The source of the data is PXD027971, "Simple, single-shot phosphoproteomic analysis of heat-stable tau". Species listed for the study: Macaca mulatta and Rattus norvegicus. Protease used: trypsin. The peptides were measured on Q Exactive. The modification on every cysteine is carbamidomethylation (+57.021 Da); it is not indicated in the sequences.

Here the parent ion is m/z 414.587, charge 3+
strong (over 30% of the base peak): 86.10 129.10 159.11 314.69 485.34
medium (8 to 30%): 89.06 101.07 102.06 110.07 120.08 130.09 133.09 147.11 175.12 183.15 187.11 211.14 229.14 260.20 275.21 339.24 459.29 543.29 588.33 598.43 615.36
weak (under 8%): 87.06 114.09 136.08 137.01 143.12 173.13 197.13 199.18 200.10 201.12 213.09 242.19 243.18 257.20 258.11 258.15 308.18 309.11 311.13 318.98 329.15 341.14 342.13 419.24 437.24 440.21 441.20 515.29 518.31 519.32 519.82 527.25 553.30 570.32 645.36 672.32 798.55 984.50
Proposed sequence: SVQETVLPIKK, 99%
Mods: none
Precursor neutral mass: 1240.739 Da
Stretches of unproven order: S1-V2, Q3-E4, T5-V6, P8-I9
Peak annotations: 147.11 = y1 +K; 275.21 = y2 +K; 485.34 = y4 +PI; 243.18 = y4++; 598.43 = y5 +L; 798.55 = y7 +TV; 187.11 = b2 +SV; 129.10 = y1-H2O; 130.09 = y1-NH3; 257.20 = y2-H2O; 519.32 = y9-H2O++; 519.82 = y9-NH3++; 527.25 = b5-H2O; 159.11 = a2; 173.13 = int(TV-CO); 183.15 = int(LP-CO); 201.12 = int(TV); 211.14 = int(LP); 242.19 = int(IK); 258.11 = int(QE); 339.24 = int(PIK); 86.10 = imm L/I; 101.07 = imm Q; 102.06 = imm E
Looks chimeric with: RKEEIEAQIK (3+), giving 260.20 = y2; 459.29 = y4; 543.29 = b4; 588.33 = y5; 984.50 = b8